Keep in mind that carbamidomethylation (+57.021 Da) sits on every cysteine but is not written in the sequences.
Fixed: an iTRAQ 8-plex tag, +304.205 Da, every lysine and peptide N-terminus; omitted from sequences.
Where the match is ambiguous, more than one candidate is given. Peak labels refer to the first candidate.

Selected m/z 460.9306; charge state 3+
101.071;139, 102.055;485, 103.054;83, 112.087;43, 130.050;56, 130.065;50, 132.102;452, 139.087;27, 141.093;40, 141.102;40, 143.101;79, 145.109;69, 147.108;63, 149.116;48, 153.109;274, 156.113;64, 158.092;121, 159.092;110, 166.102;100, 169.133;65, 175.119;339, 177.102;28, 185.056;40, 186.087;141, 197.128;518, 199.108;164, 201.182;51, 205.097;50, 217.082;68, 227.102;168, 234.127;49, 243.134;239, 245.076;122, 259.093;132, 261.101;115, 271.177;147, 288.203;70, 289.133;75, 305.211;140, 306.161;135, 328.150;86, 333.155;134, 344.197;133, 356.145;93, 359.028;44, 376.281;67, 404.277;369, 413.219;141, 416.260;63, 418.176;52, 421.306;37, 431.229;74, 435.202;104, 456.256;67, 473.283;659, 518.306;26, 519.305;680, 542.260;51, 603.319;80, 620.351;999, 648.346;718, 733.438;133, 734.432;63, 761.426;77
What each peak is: immonium Q (101.071), immonium E (102.055), immonium R-NH3 (112.087), y1-NH3 (158.092), y1 (175.119), int. FG-CO (177.102), int. GQ (186.087), int. FG (205.097), int. DE-CO (217.082), int. EI (243.134), int. DE (245.076), y2-NH3 (271.177), y2 (288.203), whole tag (305.211), int. FGQ (333.155), a1 (376.281), b1 (404.277), y3 (416.260), y4-NH3 (456.256), y4 (473.283), b2 (519.305), y5-NH3 (603.319), y5 (620.351), b3 (648.346), y6 (733.438), b4 (761.426)
Possible peptides: {"VDEIFGQLR": "high"}
Modifications: only the fixed ones; Elemental formula: C55[13C]7H101N16[15N]O18; Monoisotopic mass: 1379.7716 Da; Intensity explained: 61%; Bonds covered: 8 of 8; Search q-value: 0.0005; Observed mass: 1379.770 Da

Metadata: Enzyme: trypsin. The mass spectrometer used for acquisition was Q Exactive.